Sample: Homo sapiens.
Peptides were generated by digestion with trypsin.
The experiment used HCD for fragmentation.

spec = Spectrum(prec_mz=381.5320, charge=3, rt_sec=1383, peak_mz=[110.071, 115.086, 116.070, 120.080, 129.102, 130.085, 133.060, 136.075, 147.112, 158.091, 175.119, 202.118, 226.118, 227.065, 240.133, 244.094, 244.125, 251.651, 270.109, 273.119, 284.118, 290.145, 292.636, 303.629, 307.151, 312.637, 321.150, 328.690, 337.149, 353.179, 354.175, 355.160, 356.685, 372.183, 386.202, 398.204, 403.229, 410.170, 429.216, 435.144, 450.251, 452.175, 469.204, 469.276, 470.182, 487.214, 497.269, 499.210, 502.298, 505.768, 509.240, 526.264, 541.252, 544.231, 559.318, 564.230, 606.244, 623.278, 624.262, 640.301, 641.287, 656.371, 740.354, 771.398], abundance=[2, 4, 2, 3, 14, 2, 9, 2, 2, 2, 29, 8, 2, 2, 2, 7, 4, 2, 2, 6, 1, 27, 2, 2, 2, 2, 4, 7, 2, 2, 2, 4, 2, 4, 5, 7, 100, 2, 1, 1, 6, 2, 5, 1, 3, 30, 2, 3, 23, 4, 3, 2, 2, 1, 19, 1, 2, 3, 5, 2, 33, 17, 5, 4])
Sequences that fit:
#1 N[Deamidated]QKDPGVLDR (0.65)
#2 NQ[Deamidated]KDPGVLDR (0.35)
Species: Homo sapiens
Measured neutral mass: 1141.574 Da
Identified fragments (best match):
158.091	y1-NH3
175.119	y1
202.118	y3++
227.065	b2-NH3
244.094	b2
251.651	y4++
270.109	internal-DPG
273.119	y2-NH3
290.145	y2
292.636	b5++
312.637	b6-NH3++
321.150	b6++
328.690	y6++
354.175	b3-H2O
355.160	b3-NH3
372.183	b3
386.202	y7++
398.204	internal-KDPG
403.229	y3
450.251	y8++
469.204	b4-H2O
470.182	b4-NH3
487.214	b4
502.298	y4
505.768	y9-NH3++
559.318	y5
623.278	b6-H2O
624.262	b6-NH3
641.287	b6
656.371	y6
740.354	b7
771.398	y7